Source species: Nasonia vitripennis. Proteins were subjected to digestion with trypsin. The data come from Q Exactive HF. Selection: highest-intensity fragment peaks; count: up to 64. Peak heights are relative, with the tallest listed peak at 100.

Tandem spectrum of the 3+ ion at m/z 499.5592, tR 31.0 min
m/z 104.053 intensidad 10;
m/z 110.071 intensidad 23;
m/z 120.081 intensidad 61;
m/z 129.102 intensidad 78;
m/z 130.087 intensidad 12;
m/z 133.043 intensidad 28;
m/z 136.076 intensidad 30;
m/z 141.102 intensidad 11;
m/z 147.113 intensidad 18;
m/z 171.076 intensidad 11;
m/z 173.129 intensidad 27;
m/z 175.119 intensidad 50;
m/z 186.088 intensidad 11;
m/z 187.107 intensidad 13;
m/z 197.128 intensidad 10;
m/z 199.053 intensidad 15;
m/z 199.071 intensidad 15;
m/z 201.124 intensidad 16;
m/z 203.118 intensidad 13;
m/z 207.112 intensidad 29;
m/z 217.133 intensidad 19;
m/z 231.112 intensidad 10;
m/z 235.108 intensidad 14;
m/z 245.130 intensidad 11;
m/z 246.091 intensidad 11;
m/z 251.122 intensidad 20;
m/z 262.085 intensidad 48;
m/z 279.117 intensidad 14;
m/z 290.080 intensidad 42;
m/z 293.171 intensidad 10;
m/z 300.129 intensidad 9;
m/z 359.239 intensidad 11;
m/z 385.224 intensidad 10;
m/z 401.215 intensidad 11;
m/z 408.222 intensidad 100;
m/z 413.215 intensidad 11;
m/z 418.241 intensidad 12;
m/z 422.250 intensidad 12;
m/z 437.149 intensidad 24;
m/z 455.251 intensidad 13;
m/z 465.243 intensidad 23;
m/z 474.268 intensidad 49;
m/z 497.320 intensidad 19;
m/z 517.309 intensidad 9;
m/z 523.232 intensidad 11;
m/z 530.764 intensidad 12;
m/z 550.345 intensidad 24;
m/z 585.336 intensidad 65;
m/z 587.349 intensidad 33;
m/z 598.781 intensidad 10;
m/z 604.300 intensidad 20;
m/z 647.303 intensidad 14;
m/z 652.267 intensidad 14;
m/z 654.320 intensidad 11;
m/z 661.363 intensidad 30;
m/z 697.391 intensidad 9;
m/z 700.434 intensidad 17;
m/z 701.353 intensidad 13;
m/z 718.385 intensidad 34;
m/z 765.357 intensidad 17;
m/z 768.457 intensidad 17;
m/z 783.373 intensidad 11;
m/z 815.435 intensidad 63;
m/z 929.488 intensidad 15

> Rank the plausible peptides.
C(+57.02)EFMNPGGSVKDR (high, 99%)

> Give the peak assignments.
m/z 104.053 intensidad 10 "imm(M)";
m/z 110.071 intensidad 23 "unassigned";
m/z 120.081 intensidad 61 "imm(F)";
m/z 129.102 intensidad 78 "unassigned";
m/z 130.087 intensidad 12 "unassigned";
m/z 133.043 intensidad 28 "a1";
m/z 136.076 intensidad 30 "unassigned";
m/z 141.102 intensidad 11 "unassigned";
m/z 147.113 intensidad 18 "unassigned";
m/z 171.076 intensidad 11 "unassigned";
m/z 173.129 intensidad 27 "unassigned";
m/z 175.119 intensidad 50 "y1";
m/z 186.088 intensidad 11 "unassigned";
m/z 187.107 intensidad 13 "SV internal";
m/z 197.128 intensidad 10 "unassigned";
m/z 199.053 intensidad 15 "unassigned";
m/z 199.071 intensidad 15 "unassigned";
m/z 201.124 intensidad 16 "unassigned";
m/z 203.118 intensidad 13 "unassigned";
m/z 207.112 intensidad 29 "unassigned";
m/z 217.133 intensidad 19 "unassigned";
m/z 231.112 intensidad 10 "unassigned";
m/z 235.108 intensidad 14 "unassigned";
m/z 245.130 intensidad 11 "unassigned";
m/z 246.091 intensidad 11 "MN internal";
m/z 251.122 intensidad 20 "FM-CO internal";
m/z 262.085 intensidad 48 "a2";
m/z 279.117 intensidad 14 "FM internal";
m/z 290.080 intensidad 42 "b2";
m/z 293.171 intensidad 10 "unassigned";
m/z 300.129 intensidad 9 "unassigned";
m/z 359.239 intensidad 11 "unassigned";
m/z 385.224 intensidad 10 "unassigned";
m/z 401.215 intensidad 11 "y3-NH3";
m/z 408.222 intensidad 100 "y8(2+)";
m/z 413.215 intensidad 11 "unassigned";
m/z 418.241 intensidad 12 "y3";
m/z 422.250 intensidad 12 "unassigned";
m/z 437.149 intensidad 24 "b3";
m/z 455.251 intensidad 13 "unassigned";
m/z 465.243 intensidad 23 "y9(2+)";
m/z 474.268 intensidad 49 "unassigned";
m/z 497.320 intensidad 19 "unassigned";
m/z 517.309 intensidad 9 "y4";
m/z 523.232 intensidad 11 "unassigned";
m/z 530.764 intensidad 12 "y10(2+)";
m/z 550.345 intensidad 24 "unassigned";
m/z 585.336 intensidad 65 "unassigned";
m/z 587.349 intensidad 33 "unassigned";
m/z 598.781 intensidad 10 "unassigned";
m/z 604.300 intensidad 20 "y11(2+)";
m/z 647.303 intensidad 14 "unassigned";
m/z 652.267 intensidad 14 "unassigned";
m/z 654.320 intensidad 11 "unassigned";
m/z 661.363 intensidad 30 "y6";
m/z 697.391 intensidad 9 "unassigned";
m/z 700.434 intensidad 17 "unassigned";
m/z 701.353 intensidad 13 "y7-NH3";
m/z 718.385 intensidad 34 "y7";
m/z 765.357 intensidad 17 "unassigned";
m/z 768.457 intensidad 17 "unassigned";
m/z 783.373 intensidad 11 "unassigned";
m/z 815.435 intensidad 63 "y8";
m/z 929.488 intensidad 15 "y9"
Another precursor seems to contribute: GGGQIIPTTR [z=2] - b4 300.129, b5 413.215, y4 474.268, y5 587.349, y6 700.434